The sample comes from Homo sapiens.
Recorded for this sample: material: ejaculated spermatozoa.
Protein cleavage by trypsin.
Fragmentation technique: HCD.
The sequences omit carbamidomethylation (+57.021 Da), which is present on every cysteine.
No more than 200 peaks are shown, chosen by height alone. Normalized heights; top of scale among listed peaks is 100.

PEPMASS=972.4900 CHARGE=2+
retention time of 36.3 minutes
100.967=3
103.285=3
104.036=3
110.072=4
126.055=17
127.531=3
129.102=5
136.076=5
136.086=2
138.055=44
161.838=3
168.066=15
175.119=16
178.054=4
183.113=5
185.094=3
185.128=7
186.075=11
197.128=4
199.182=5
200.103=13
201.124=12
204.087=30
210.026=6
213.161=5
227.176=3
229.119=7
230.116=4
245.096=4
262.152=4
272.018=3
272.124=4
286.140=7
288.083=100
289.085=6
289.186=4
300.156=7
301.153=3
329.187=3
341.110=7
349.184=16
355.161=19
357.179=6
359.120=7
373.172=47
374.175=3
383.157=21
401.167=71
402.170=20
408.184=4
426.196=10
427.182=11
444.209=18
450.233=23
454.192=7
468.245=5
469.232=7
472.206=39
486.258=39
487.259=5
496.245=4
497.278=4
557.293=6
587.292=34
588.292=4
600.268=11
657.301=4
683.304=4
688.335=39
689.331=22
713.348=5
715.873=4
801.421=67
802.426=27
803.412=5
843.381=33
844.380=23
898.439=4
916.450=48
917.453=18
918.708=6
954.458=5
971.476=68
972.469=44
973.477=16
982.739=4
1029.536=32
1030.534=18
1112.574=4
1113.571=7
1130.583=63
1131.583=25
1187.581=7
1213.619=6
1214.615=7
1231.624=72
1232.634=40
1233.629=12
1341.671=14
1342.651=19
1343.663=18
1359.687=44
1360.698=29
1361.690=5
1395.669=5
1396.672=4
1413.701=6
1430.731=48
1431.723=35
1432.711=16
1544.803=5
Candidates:
- IN[+0.9840]GDIAQTTLDITHTSSR 99%
Mods: deamidation on N2; Formula: C80H134N24O32; Monoisotopic mass: 1942.9596 Da; From protein: Coiled-coil domain-containing protein 40 (CCDC40, Q4G0X9); Location: 670-687; Taxon: Homo sapiens; Observed mass: 1942.965 Da; Residues whose order the peaks leave open: I1-N2
Fragment annotation: immonium H (110.072) | y1 (175.119) | internal IA (185.128) | internal AQ (200.103) | a2 (201.124) | b2 (229.119) | internal QT (230.116) | y2 (262.152) | b3 (286.140) | internal N[+0.9840]GD (288.083) | internal N[+0.9840]GD isotope (289.085) | internal DIA (300.156) | internal AQT (301.153) | y3 (349.184) | internal GDIA (357.179) | a4 (373.172) | a4 isotope (374.175) | b4-18 (383.157) | b4 (401.167) | b4 isotope (402.170) | y4 (450.233) | b5-18 (496.245) | y5 (587.292) | y5 isotope (588.292) | y6 (688.335) | b7 (713.348) | y13^2+ (715.873) | y7 (801.421) | y7 isotope (802.426) | y8-18 (898.439) | y8 (916.450) | y8 isotope (917.453) | y9 (1029.536) | y9 isotope (1030.534) | y10-18 (1112.574) | y10 (1130.583) | y10 isotope (1131.583) | y11-18 (1213.619) | y11-17 (1214.615) | y11 (1231.624) | y11 isotope (1232.634) | y11 2nd isotope (1233.629) | y12-18 (1341.671) | y12-17 (1342.651) | y12-17 isotope (1343.663) | y12 (1359.687) | y12 isotope (1360.698) | y12 2nd isotope (1361.690) | y13-17 (1413.701) | y13 (1430.731) | y13 isotope (1431.723)